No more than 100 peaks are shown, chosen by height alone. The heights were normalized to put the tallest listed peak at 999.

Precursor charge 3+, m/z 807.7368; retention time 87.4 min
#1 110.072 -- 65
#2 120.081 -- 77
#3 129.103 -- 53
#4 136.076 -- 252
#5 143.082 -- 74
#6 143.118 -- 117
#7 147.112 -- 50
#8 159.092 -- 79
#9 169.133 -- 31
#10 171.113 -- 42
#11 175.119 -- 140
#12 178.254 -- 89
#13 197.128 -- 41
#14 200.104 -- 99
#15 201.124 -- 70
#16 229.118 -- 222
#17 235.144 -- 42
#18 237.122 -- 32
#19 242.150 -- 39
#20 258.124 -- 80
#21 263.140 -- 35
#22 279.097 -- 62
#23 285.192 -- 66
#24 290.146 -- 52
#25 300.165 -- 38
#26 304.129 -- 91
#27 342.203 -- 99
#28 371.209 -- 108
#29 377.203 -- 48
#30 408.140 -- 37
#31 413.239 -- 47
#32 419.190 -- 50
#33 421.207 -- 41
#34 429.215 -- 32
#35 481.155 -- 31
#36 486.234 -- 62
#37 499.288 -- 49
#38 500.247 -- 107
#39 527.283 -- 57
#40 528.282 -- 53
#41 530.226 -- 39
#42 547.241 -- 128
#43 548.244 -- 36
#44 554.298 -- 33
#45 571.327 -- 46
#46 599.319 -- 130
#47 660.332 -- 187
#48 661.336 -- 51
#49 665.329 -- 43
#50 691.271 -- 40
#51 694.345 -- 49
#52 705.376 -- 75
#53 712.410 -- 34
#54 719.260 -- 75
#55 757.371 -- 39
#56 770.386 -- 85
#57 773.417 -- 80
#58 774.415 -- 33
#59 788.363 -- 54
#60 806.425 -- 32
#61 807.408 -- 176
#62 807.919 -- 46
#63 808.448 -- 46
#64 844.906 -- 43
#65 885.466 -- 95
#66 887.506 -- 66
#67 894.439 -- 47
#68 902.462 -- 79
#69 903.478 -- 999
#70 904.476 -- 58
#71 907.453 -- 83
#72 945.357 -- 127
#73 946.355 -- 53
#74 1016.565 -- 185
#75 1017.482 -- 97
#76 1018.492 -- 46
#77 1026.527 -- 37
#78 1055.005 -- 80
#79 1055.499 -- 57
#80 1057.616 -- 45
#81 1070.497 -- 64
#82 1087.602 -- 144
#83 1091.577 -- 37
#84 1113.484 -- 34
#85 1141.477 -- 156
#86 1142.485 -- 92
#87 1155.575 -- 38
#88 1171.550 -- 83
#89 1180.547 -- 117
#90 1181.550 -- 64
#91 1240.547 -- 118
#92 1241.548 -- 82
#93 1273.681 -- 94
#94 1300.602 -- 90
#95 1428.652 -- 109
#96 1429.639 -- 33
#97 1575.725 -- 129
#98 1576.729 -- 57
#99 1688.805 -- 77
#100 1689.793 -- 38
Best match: AAGIGTYVLFQETYHRPTYAY
Chance of being right: 99%
Chemical formula: C114H161N27O32
Share of listed intensity explained: 21%
Cleavages seen: 11 of 20
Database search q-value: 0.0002
Termini: one end was not made by the enzyme
Residues whose order the peaks leave open: G5-Y7, Y14-H15, R16-Y21
Fragment assignments: 770.386 is y_6+, 1070.497 is y_8+, 1171.550 is y_9+, 1300.602 is y_10+, 1428.652 is y_11+, 1575.725 is y_12+, 788.363 is y_12++, 1688.805 is y_13+, 844.906 is y_13++, 894.439 is y_14++, 1055.005 is y_17++, 143.082 is b_2+, 200.104 is b_3+, 1017.482 is y_16-H2O++, 242.150 is internal-AGI, 421.207 is internal-GTYV, 110.072 is immonium H, 120.081 is immonium F, 136.076 is immonium Y, 1055.499 is y_17++ M+1, 1576.729 is y_12+ M+1

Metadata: Species: Moorella thermoacetica ATCC 39073. Conditions of this sample: strain: ATCC 39073. The protease here was trypsin. Mass spectrometer: Orbitrap Fusion Lumos. Fragmentation method: HCD.